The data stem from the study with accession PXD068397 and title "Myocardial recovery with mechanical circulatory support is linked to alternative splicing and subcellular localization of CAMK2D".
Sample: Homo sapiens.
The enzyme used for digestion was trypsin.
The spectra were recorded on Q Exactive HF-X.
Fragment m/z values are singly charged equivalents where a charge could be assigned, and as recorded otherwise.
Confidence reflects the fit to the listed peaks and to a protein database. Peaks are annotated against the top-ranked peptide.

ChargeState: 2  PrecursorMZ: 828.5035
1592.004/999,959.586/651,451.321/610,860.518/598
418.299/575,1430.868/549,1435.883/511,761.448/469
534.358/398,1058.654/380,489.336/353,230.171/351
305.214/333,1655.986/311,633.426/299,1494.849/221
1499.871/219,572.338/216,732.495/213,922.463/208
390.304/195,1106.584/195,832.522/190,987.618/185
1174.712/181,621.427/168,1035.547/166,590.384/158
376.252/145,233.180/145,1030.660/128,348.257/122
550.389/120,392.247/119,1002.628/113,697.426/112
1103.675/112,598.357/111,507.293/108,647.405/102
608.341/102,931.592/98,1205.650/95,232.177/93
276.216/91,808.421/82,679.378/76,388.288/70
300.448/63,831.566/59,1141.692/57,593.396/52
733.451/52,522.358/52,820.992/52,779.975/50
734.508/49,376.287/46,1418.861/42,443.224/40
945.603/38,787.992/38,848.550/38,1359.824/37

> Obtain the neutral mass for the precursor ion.
Taking the proton mass 1.00728 off the m/z and then multiplying by 2 gives 1654.992 Da.

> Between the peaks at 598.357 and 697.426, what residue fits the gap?
The residue matching the gap of 99.069 is valine (V), residue mass 99.068.

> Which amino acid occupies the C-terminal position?
Lysine, K.

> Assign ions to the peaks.
y1 451.321 | y2 598.357 | y3 697.426 | b1 418.299 | b2 489.336 | b3 590.384 | b4 647.405 | b5 761.448 | b6 860.518 | b7 959.586 | b8 1058.654 | y2-CH4SO 534.358 | y3-CH4SO 633.426 | y4-CH4SO 732.495 | y5-CH4SO 831.566 | y6-CH4SO 945.603 | y7-CH4SO 1002.628 | y8-CH4SO 1103.675 | y9-CH4SO 1174.712 | b9-CH4SO 1141.692 | a1 390.304 | a5 733.451 | a6 832.522 | a7 931.592 | a8 1030.660 | whole tag 305.214

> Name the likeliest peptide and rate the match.
(tmtpro)-LATGNVVVM(ox)K(tmtpro)
ID confidence: confident

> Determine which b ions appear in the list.
b1, b2, b3, b4, b5, b6, b7 and b8.

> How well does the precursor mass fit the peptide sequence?
The calculated m/z comes out at 828.5041, for an error of -0.8 ppm.

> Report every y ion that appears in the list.
y1, y2 and y3.